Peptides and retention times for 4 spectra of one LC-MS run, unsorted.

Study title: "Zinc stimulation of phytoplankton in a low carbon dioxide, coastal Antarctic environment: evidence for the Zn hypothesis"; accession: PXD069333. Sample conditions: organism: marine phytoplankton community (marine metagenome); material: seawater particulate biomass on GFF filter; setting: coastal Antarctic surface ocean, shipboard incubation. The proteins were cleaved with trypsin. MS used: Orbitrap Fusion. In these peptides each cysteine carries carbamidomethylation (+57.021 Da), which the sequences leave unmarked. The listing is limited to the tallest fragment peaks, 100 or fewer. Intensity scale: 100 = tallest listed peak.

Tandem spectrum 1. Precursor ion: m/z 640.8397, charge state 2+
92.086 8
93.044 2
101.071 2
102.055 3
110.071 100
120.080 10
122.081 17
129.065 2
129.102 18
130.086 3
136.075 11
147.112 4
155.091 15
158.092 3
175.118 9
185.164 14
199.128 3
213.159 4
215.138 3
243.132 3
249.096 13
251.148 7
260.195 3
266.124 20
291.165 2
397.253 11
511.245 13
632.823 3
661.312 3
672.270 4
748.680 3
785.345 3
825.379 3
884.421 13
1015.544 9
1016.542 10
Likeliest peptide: HQGSFDIVHLK 0.99
Ion assignments:
y1 147.112
y2 260.195
y3 397.253
y9 1015.544
b2 266.124
b6 672.270
b7 785.345
b8 884.421
b9++ 511.245
y1-H2O 129.102
y1-NH3 130.086
b2-NH3 249.096
int. IV-CO 185.164
int. IV 213.159
int. HL 251.148
imm. Q 101.071
imm. H 110.071
imm. F 120.080
y9 13C 1016.542
Elution time: 80.6 minutes

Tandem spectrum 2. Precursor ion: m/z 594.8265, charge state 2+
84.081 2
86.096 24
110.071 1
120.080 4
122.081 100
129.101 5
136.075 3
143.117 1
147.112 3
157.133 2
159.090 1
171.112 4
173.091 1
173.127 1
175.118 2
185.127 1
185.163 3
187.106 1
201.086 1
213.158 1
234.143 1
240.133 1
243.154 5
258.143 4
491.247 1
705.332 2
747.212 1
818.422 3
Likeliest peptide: IGSLLDVQESK 0.99
Ion assignments:
y1 147.112
y2 234.143
y4 491.247
y6 705.332
y7 818.422
b2 171.112
b3 258.143
y1-H2O 129.101
b3-H2O 240.133
a2 143.117
imm. K-NH3 84.081
imm. L/I 86.096
Elution time: 92.4 minutes

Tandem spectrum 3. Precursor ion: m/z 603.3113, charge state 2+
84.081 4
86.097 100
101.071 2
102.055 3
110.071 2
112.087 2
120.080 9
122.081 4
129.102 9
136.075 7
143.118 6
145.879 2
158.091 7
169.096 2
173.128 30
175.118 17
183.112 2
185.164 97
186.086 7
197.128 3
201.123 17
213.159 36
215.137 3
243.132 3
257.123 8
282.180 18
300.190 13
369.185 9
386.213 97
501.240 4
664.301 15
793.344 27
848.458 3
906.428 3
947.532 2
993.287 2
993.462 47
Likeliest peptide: VISIEYDPNR 0.99
Ion assignments:
y1 175.118
y3 386.213
y4 501.240
y5 664.301
y6 793.344
y7 906.428
y8 993.462
b2 213.159
b3 300.190
y1-NH3 158.091
y3-NH3 369.185
b3-H2O 282.180
a2 185.164
int. IS-CO 173.128
int. IS-H2O 183.112
int. IS 201.123
int. IE-CO 215.137
int. IE 243.132
imm. L/I 86.097
imm. E 102.055
imm. R-NH3 112.087
imm. Y 136.075
Elution time: 86.9 minutes

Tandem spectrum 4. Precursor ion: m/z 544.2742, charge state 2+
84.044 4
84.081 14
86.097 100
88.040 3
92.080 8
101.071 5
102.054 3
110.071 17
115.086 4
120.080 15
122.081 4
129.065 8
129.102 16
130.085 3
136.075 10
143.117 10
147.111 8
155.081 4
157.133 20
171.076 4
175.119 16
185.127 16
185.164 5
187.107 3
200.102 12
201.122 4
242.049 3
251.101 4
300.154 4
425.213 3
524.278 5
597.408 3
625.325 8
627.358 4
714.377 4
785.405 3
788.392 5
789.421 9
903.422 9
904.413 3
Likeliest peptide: LADYTVSYR 0.99
Ion assignments:
y1 175.119
y3 425.213
y4 524.278
y5 625.325
y6 788.392
y7 903.422
b2 185.127
b3 300.154
a2 157.133
int. VS 187.107
int. TV 201.122
int. SY 251.101
imm. L/I 86.097
imm. D 88.040
imm. Y 136.075
Elution time: 72.2 minutes